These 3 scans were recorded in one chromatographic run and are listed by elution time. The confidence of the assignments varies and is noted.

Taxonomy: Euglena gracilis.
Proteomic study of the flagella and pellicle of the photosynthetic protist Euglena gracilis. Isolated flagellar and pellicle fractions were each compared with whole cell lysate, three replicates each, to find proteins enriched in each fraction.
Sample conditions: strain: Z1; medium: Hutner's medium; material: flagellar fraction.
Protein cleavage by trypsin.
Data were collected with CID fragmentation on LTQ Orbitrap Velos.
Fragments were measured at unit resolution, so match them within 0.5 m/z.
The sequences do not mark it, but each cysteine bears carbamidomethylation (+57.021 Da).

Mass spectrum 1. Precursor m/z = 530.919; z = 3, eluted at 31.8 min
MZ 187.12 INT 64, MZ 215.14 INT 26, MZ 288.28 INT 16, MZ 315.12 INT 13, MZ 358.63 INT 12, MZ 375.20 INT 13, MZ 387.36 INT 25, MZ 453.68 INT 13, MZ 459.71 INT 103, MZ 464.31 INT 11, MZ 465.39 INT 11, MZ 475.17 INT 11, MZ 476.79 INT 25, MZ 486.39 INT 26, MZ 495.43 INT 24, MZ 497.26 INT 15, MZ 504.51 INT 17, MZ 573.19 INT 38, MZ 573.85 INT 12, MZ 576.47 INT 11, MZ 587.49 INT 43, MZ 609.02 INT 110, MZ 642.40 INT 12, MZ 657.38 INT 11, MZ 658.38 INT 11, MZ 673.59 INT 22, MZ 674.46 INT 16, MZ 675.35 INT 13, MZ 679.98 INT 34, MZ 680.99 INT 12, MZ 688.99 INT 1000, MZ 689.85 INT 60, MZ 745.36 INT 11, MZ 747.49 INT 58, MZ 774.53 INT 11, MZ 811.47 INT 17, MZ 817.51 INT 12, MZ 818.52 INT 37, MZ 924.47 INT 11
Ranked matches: none found

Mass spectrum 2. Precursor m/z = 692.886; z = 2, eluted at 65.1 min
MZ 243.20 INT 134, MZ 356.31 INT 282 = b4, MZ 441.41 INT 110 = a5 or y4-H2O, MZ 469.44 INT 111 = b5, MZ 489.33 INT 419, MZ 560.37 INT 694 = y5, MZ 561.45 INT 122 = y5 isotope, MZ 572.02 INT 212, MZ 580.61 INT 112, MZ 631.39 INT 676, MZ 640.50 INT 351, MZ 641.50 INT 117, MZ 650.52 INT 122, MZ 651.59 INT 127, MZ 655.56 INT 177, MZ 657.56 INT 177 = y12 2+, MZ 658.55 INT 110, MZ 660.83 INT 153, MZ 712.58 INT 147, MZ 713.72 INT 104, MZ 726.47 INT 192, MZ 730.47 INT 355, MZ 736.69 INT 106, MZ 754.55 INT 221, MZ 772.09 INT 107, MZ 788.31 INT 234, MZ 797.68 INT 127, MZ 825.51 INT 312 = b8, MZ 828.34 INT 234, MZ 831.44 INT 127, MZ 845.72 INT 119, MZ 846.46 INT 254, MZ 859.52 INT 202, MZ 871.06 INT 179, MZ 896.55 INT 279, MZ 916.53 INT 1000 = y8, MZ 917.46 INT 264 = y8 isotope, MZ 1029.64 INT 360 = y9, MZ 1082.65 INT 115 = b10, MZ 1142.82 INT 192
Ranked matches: {"AIGNIAERTRGNL": "85%"}
Order not shown by the fragments: I2-N4, A6-R8, T9-R10, G11-L13

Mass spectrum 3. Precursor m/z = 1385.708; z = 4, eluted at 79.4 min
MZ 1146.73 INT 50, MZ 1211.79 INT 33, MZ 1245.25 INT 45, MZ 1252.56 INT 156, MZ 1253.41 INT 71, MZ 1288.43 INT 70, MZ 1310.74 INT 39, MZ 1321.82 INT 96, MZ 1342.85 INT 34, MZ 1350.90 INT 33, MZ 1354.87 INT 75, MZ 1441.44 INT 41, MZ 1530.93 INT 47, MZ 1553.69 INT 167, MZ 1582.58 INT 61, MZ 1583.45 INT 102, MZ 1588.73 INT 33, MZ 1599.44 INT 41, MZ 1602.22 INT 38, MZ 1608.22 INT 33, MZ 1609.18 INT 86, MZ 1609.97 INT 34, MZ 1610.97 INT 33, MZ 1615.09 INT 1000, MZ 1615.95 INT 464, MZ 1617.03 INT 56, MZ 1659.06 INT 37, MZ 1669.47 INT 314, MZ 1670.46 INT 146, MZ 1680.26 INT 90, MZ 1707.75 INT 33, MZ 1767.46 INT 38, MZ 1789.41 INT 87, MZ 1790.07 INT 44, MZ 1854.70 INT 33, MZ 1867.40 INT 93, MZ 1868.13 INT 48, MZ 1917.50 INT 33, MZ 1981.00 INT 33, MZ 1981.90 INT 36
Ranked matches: unassigned